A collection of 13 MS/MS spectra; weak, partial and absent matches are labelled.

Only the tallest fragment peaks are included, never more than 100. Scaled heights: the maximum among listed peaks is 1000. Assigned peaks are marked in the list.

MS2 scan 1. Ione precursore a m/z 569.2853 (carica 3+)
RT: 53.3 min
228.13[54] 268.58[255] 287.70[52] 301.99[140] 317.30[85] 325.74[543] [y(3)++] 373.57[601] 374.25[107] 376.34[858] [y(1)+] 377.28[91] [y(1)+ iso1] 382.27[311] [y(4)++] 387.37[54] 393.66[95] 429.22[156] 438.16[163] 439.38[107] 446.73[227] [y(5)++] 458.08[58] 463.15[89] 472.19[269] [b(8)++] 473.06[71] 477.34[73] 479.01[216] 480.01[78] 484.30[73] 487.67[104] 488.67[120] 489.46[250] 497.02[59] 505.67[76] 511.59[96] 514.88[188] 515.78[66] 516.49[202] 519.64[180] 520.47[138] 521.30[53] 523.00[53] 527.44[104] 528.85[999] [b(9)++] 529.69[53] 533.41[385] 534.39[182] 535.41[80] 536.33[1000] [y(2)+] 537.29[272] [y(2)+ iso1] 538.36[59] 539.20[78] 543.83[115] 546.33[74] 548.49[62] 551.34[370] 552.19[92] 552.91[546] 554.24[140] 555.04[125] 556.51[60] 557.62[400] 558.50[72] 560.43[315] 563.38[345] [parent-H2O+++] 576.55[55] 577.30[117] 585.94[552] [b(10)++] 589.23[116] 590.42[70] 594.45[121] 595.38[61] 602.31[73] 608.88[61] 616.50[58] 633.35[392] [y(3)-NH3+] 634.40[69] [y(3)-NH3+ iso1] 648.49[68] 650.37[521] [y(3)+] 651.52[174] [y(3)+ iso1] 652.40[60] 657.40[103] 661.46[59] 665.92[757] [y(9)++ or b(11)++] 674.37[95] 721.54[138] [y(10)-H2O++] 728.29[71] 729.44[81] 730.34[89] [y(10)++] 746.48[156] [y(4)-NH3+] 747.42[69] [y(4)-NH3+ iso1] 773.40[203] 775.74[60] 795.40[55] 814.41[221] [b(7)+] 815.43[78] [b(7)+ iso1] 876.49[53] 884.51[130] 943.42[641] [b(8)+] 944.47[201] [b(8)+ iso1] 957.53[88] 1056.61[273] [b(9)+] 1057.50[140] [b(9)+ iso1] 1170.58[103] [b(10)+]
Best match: VFEHDSVELNC[+57.0215]K[+229.1629]
Confidence in the match: 99%

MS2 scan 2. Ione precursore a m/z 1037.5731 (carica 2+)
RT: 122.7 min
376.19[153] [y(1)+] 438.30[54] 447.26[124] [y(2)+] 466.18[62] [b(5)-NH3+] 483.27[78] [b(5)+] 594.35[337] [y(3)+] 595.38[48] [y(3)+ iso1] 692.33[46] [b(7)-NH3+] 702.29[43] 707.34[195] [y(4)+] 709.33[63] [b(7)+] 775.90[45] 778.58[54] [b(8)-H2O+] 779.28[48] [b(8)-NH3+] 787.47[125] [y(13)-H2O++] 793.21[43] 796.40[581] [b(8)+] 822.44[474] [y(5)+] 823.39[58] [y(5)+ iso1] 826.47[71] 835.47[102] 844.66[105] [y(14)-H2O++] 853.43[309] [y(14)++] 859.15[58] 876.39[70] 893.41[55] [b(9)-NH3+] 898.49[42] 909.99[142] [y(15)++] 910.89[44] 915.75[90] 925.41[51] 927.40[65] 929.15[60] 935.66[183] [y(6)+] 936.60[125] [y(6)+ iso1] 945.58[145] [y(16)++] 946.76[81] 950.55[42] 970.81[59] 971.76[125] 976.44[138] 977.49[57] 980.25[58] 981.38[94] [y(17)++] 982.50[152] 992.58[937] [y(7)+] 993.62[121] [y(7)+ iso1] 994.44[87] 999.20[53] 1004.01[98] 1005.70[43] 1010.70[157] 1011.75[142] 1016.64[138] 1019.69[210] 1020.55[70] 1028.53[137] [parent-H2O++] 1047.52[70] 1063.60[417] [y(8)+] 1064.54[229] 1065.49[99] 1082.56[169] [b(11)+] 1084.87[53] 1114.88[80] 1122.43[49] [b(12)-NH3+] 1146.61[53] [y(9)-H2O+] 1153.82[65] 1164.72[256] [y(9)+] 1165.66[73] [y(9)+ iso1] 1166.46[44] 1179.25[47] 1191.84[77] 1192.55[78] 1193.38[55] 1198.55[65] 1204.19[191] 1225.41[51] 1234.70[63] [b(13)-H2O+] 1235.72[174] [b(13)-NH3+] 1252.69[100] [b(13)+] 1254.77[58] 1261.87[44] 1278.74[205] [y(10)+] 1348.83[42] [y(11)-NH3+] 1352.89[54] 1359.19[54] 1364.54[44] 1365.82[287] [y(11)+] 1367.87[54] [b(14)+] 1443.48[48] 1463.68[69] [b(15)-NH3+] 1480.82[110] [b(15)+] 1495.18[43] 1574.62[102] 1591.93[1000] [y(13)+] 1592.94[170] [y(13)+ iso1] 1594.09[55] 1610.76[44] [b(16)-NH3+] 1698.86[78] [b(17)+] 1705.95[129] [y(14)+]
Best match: LAALNPESNTAGLDIFAK[+229.1629]
Confidence in the match: 99%

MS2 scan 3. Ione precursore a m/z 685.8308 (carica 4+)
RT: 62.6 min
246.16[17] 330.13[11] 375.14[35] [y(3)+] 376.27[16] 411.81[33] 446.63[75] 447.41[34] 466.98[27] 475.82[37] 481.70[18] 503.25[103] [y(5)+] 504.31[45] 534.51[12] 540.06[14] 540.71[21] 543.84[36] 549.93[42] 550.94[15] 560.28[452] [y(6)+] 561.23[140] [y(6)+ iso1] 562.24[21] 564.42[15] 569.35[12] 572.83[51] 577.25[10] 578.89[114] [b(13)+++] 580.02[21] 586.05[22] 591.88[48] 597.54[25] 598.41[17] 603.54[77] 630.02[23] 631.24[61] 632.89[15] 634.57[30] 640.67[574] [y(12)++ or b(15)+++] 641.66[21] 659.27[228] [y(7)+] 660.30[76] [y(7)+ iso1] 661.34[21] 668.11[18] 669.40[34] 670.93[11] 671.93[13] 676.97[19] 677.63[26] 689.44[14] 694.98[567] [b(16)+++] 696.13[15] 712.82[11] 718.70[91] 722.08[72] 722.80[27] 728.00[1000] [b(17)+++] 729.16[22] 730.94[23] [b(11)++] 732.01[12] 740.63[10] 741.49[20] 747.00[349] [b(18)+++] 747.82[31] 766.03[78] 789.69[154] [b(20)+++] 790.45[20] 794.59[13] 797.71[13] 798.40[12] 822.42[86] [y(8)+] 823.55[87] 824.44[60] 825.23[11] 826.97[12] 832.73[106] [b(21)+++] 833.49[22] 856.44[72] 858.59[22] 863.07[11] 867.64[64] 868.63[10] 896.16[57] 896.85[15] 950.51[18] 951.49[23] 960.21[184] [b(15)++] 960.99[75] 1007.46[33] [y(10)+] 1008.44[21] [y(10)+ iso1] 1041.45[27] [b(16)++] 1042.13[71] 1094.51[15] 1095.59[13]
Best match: [+229.1629]-N[+0.9840]NYRNAHSATTWSGQYVGGAEAR
Confidence in the match: 45%
Other contenders: [+229.1629]-NNYRN[+0.9840]AHSATTWSGQYVGGAEAR (confidence 25%); [+229.1629]-NN[+0.9840]YRNAHSATTWSGQYVGGAEAR (confidence 20%)
Positional isomers that this scan does not fully resolve.

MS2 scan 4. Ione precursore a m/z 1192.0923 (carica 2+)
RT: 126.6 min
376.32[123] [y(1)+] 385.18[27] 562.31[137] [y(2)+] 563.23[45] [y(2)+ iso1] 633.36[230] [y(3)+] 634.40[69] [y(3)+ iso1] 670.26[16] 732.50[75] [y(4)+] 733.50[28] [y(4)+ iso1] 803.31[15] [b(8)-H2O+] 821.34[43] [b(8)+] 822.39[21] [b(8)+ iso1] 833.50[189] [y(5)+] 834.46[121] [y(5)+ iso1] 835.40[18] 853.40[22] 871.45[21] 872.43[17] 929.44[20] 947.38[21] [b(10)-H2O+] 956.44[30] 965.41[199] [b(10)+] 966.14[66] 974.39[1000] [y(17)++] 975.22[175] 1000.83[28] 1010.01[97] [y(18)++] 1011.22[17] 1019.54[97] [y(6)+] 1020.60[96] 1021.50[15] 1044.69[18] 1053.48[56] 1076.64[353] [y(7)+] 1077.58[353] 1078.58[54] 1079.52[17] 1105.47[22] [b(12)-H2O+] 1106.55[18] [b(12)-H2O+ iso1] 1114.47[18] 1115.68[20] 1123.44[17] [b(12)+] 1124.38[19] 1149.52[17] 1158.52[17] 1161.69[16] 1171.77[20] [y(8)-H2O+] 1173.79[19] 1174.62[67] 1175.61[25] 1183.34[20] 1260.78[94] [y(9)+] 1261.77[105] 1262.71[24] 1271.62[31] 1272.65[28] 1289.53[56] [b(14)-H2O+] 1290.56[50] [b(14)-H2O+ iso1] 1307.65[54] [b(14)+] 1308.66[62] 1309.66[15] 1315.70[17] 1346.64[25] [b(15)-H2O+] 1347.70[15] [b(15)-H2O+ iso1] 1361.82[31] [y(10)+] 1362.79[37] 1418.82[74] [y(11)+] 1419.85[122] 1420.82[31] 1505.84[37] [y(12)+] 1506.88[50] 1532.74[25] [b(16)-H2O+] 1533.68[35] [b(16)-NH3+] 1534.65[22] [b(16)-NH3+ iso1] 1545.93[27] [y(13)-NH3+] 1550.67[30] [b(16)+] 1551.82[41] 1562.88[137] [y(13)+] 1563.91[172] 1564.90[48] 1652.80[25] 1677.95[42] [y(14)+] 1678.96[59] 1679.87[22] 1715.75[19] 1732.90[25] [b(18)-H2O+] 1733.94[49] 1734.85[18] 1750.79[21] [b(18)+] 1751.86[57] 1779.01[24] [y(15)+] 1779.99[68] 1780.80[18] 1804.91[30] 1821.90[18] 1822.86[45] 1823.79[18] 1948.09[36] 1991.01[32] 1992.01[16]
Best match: YDSAPATDGSGTALGWTVAWK[+229.1629]
Confidence in the match: 99%

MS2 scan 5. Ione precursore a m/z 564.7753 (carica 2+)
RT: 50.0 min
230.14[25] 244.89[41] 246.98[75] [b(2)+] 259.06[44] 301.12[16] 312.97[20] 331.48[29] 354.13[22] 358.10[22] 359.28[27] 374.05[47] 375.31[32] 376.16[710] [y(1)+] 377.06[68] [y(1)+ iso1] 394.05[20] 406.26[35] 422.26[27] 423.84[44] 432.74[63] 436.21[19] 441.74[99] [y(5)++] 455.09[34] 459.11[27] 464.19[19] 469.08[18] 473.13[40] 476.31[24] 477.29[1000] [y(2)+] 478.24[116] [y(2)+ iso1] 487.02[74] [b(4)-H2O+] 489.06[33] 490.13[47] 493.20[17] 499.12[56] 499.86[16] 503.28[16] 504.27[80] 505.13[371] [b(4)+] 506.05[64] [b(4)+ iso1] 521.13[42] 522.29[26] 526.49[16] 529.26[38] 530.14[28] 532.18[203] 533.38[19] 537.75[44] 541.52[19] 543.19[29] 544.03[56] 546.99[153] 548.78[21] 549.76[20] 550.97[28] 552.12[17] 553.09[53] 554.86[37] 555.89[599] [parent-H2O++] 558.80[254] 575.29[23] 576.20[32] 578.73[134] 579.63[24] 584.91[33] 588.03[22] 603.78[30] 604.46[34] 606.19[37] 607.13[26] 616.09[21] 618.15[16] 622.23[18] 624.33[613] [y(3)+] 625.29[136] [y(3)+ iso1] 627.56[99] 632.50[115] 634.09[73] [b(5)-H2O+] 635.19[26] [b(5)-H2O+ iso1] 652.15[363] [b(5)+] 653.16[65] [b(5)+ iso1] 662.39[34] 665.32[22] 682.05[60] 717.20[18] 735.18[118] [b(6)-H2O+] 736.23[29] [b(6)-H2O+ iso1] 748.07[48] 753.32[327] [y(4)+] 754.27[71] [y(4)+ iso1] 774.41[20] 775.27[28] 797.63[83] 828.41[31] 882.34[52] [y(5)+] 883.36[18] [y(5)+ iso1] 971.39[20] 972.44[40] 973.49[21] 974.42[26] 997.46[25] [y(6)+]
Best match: MDEEFTK[+229.1629]
Confidence in the match: 98%

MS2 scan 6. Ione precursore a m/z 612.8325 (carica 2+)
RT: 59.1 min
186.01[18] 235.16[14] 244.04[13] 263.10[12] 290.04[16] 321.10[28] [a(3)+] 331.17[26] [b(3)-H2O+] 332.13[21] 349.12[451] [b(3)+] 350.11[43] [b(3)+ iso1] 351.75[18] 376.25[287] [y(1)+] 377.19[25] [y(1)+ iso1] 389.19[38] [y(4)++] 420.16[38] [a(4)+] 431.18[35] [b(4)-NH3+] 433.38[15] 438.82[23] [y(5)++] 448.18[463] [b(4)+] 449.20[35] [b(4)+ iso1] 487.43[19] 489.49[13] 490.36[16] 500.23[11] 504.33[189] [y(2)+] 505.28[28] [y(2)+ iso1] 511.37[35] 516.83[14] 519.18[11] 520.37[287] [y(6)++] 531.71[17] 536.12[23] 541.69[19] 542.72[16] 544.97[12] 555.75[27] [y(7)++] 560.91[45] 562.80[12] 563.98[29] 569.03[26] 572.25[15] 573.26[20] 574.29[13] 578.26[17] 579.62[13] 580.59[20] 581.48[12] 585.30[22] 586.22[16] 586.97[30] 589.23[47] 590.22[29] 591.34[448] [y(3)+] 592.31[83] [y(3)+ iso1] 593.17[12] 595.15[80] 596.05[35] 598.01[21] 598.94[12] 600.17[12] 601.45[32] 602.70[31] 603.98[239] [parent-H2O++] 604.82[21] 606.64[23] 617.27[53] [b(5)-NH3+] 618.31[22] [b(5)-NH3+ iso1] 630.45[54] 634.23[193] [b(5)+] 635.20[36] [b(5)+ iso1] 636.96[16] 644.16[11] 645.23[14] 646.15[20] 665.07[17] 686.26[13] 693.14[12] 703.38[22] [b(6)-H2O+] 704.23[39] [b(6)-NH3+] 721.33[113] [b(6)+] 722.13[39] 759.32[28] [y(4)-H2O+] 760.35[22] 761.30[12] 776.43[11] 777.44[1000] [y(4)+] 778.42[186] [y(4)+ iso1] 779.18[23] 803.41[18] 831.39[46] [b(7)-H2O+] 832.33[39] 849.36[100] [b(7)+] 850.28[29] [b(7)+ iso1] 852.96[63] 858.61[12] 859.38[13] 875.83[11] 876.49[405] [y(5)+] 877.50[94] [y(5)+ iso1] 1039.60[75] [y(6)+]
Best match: NAYVWSQK[+229.1629]
Confidence in the match: 99%

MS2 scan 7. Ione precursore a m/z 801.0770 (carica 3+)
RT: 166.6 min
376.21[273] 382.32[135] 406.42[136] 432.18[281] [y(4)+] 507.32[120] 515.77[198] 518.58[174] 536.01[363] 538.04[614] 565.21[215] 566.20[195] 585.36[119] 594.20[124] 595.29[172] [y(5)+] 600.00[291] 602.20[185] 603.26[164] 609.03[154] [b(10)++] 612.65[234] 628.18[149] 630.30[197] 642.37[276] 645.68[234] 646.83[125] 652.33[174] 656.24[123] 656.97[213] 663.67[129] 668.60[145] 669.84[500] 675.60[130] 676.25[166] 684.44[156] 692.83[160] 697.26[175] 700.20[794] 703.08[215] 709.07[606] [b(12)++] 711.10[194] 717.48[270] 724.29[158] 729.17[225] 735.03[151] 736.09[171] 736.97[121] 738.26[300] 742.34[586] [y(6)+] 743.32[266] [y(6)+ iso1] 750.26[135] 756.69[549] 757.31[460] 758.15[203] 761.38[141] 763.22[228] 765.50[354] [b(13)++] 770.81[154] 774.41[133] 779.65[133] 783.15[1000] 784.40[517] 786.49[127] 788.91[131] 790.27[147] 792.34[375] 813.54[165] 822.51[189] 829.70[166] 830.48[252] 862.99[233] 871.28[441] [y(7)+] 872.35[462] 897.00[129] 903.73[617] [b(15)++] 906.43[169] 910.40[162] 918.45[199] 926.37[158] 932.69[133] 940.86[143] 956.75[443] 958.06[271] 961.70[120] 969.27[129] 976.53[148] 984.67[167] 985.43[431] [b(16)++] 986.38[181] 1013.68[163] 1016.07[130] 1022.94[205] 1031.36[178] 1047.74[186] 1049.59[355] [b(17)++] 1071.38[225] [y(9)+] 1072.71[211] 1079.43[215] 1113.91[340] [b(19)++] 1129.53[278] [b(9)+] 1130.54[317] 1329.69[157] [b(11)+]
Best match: [+229.1629]-GALSDDEIVSLSIEFYEGAR with an M+1 precursor
Confidence in the match: 90%

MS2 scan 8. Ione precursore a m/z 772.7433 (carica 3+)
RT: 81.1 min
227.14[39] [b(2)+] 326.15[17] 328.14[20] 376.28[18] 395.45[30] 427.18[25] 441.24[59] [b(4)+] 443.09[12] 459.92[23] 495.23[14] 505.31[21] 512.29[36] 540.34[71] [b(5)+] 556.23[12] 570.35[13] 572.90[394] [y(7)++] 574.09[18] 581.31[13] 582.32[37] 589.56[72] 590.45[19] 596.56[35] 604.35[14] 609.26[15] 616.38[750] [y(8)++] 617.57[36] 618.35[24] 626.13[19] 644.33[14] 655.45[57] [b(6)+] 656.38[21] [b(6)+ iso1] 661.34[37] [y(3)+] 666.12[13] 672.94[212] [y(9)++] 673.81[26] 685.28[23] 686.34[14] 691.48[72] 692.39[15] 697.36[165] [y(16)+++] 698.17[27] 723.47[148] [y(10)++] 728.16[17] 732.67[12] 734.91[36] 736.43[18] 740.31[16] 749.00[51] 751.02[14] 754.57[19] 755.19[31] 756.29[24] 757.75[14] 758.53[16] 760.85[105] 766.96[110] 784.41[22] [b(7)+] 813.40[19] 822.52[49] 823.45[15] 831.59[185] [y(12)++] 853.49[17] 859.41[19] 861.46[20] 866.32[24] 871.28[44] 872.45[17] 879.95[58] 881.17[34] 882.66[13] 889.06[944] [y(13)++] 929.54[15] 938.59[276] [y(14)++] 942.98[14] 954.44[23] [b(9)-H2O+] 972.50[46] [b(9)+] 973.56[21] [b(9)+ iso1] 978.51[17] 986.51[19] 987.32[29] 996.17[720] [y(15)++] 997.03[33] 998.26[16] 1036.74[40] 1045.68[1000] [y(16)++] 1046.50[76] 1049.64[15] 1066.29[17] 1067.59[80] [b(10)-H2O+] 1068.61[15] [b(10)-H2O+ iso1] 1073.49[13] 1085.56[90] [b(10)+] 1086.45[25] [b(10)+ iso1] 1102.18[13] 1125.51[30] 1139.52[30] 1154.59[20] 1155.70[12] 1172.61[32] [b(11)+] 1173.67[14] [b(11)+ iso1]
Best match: LLVDVDESTLSPEEQK[+229.1629]ER
Confidence in the match: 99%

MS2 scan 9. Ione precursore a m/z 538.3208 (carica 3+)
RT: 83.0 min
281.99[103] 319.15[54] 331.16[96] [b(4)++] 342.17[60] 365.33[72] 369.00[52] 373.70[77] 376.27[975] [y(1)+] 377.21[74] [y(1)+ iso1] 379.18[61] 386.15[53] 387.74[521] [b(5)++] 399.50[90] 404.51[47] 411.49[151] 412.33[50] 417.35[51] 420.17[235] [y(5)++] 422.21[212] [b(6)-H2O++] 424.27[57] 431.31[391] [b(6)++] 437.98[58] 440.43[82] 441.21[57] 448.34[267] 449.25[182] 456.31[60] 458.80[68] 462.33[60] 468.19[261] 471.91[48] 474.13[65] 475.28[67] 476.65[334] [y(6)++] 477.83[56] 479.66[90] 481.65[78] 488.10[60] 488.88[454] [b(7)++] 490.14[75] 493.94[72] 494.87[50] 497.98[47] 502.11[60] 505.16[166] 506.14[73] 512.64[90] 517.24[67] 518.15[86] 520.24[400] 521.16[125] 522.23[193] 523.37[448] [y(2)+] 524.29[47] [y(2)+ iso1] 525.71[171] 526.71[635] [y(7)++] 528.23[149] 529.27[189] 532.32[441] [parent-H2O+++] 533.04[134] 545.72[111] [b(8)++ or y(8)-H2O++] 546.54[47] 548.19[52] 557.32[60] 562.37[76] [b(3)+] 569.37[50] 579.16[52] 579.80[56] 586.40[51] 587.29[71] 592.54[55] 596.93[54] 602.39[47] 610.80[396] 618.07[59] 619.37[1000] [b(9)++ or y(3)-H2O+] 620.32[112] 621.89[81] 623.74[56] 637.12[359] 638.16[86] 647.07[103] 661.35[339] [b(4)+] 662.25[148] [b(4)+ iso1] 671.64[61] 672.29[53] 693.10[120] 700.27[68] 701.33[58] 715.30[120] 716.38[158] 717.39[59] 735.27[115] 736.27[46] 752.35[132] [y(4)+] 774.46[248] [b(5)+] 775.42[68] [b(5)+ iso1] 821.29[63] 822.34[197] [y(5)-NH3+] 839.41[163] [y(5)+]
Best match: K[+229.1629]FGVLSDNFK[+229.1629]
Confidence in the match: 50%
Other contenders: [+229.1629]-KFGVLSDNFK[+229.1629] (confidence 45%)
Positional isomers that this scan does not fully resolve.

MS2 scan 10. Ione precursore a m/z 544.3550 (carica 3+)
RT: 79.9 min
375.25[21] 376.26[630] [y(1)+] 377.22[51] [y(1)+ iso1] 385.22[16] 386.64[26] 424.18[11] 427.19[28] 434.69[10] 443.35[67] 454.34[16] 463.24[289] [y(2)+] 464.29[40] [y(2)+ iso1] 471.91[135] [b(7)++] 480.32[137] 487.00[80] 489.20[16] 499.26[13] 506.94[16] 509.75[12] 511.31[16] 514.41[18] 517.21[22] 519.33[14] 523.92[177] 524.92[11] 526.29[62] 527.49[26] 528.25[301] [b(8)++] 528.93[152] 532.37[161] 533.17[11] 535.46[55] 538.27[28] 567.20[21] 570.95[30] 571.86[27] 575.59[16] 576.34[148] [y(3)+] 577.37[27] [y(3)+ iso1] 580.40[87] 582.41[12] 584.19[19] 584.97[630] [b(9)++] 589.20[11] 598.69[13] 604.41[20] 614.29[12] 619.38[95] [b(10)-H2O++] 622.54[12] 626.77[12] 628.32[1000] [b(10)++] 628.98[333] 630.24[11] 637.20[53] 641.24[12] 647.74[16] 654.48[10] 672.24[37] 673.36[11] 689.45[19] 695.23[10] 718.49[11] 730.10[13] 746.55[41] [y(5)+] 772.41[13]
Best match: K[+229.1629]ITEAIGIISK[+229.1629]
Confidence in the match: 70%
Other contenders: [+229.1629]-KITEAIGIISK[+229.1629] (confidence 25%)
Positional isomers that this scan does not fully resolve.

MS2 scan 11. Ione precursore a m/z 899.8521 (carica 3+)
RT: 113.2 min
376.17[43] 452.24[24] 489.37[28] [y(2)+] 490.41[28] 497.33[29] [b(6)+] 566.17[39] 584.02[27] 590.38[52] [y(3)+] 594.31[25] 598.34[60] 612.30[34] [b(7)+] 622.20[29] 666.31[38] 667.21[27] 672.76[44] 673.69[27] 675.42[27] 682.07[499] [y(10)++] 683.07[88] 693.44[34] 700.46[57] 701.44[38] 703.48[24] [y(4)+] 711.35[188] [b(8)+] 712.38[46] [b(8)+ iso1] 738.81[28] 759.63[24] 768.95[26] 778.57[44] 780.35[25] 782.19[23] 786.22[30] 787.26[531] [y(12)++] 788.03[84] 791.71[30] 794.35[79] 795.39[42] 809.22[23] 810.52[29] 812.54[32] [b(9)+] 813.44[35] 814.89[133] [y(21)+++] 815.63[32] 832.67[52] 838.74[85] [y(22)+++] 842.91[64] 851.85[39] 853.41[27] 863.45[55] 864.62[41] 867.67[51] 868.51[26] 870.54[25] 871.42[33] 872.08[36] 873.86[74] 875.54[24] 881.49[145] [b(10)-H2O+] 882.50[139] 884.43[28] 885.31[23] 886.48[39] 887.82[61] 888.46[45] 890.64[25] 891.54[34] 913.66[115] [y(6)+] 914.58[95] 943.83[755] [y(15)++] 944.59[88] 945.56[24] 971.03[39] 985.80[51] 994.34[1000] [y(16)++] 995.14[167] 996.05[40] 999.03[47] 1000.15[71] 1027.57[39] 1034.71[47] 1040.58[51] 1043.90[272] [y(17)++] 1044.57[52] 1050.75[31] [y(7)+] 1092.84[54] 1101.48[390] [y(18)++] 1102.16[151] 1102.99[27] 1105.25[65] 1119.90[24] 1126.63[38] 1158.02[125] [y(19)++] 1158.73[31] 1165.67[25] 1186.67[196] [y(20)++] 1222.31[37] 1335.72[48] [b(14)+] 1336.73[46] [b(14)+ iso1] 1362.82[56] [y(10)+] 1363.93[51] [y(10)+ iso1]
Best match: IAAAGLDVTSPEPLPTNHPLLTLK[+229.1629]
Confidence in the match: 99%

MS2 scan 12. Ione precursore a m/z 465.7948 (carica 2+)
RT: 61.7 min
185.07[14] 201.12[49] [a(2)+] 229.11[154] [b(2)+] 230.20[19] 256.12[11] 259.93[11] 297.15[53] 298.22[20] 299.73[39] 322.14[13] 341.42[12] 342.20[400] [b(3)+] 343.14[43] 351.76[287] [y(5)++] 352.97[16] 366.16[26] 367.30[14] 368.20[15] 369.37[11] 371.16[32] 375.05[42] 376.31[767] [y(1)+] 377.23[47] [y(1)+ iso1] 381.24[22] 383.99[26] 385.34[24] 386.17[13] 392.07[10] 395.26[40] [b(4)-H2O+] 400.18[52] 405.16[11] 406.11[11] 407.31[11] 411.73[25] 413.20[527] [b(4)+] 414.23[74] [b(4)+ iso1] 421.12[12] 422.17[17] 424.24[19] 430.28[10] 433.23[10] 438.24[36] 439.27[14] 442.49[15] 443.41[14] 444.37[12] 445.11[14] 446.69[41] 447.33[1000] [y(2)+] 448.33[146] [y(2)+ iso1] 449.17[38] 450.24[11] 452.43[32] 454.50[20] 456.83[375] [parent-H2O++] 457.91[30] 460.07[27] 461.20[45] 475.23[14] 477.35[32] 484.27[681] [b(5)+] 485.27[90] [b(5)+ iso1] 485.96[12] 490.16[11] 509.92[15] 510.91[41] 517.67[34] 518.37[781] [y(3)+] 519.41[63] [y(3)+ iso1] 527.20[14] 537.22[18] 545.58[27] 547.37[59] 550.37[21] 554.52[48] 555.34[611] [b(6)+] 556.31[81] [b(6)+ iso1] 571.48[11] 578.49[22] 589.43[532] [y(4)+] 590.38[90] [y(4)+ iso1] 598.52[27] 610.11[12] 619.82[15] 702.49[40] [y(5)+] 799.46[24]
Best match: DLLAAAK[+229.1629]
Confidence in the match: 80%
Other contenders: DIIAAAK[+229.1629] (confidence 20%)
These differ only by I and L, which have the same mass.

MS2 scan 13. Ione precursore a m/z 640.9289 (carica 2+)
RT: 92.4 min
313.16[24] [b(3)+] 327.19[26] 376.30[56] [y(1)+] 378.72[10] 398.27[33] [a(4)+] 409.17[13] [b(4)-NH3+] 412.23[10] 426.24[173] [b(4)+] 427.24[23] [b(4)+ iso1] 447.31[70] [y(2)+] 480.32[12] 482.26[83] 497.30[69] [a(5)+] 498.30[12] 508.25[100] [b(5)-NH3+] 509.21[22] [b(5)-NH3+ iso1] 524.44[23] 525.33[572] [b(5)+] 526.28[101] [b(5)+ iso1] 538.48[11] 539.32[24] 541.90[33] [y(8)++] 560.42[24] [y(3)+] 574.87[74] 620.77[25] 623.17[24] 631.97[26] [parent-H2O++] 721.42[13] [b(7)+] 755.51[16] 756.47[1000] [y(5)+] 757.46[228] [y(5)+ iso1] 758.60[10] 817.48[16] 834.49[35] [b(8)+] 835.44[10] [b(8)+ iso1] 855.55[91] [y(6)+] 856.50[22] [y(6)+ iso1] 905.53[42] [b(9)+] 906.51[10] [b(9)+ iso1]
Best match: VVNIVPVIAK[+229.1629]
Confidence in the match: 99%

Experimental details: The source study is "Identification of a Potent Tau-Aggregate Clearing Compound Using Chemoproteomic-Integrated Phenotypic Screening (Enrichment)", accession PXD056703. Species: Homo sapiens. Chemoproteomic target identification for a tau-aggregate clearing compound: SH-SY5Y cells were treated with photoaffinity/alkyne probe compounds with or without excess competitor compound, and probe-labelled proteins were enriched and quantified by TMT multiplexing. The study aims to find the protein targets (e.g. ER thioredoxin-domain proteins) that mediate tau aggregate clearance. The sample: strain: SH-SY5Y; material: cell lysate; extract: streptavidin enrichment of probe-labelled proteins. Proteins were proteolysed with trypsin. Spectra from Orbitrap Fusion Lumos, fragmentation method CID. Fragment tolerance: 0.5 m/z.